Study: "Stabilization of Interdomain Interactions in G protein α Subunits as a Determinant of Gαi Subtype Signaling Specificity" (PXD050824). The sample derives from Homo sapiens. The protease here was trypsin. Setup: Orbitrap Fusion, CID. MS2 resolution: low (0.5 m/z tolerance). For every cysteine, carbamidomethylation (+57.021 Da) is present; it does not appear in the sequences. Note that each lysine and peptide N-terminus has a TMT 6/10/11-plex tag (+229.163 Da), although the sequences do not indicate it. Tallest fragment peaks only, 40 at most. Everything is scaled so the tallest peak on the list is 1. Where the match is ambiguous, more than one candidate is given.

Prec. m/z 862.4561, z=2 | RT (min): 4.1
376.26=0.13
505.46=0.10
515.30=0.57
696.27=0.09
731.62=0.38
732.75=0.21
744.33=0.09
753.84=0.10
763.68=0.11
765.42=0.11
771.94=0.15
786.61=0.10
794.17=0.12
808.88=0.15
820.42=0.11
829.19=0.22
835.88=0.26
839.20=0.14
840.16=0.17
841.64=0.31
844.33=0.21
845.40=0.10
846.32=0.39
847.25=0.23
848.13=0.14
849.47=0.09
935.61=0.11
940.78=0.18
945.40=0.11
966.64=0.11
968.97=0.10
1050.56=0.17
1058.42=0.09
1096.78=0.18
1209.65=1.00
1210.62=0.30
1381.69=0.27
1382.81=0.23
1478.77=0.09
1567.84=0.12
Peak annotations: 1209.65 y11; 1381.69 y13 +GD; 515.30 b3 +IGD; 1050.56 b8; 1478.77 b12; 1210.62 y11 isotope; 1382.81 y13 isotope
Matches:
1. IGDTASFEVSLEAR (fairly high, 90%)
Modified residues: only the fixed ones
Precursor error: -0.9 ppm
Share of listed intensity explained: 34%
Neutral mass: 1722.898 Da
Residues the ladder does not order: G2-D3, T4-E8, V9-E12, A13-R14